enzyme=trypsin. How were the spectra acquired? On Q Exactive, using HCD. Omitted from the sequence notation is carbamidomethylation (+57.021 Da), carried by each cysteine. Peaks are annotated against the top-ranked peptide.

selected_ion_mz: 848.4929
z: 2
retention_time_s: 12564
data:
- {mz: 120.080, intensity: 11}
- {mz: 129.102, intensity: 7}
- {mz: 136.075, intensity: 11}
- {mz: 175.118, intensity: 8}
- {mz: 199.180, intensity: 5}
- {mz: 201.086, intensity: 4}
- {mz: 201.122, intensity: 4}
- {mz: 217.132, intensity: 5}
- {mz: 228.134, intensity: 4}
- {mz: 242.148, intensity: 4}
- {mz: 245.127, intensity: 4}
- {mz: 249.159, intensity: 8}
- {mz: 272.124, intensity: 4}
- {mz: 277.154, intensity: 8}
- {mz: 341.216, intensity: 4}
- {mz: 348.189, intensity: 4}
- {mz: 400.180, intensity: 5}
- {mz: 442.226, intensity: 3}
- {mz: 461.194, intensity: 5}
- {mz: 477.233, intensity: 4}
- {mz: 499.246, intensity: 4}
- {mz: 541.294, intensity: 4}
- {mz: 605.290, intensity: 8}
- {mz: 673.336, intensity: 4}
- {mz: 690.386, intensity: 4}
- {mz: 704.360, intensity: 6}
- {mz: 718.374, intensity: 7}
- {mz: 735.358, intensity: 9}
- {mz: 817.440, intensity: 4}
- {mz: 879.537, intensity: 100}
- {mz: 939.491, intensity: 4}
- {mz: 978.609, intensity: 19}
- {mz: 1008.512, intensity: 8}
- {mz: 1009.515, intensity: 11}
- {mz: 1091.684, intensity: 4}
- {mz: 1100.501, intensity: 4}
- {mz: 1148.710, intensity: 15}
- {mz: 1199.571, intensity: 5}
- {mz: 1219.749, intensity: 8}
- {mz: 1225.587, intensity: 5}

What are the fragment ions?
y1 = 175.118; y8 = 879.537; y9 = 978.609; y10 = 1091.684; y11 = 1148.710; y12 = 1219.749; b2 = 277.154; b3 = 348.189; b4 = 477.233; b6 = 605.290; b7 = 718.374; b8 = 817.440; a2 = 249.159; int. AE = 201.086; int. LN = 228.134; int. AGL = 242.148; int. AEA = 272.124; int. LLN = 341.216; Imm-Y = 136.075

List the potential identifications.
YIAEAGLVPPALLNVR
P(correct): 0.99
Lower-ranked matches: none close

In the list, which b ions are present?
b2, b3, b4, b6, b7 and b8.

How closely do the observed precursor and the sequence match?
Since the calculated m/z is 848.4932, the error works out to -0.4 ppm.

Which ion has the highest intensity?
At m/z 879.537: y8, corresponding to the last 8 residues (PPALLNVR), charge 1+.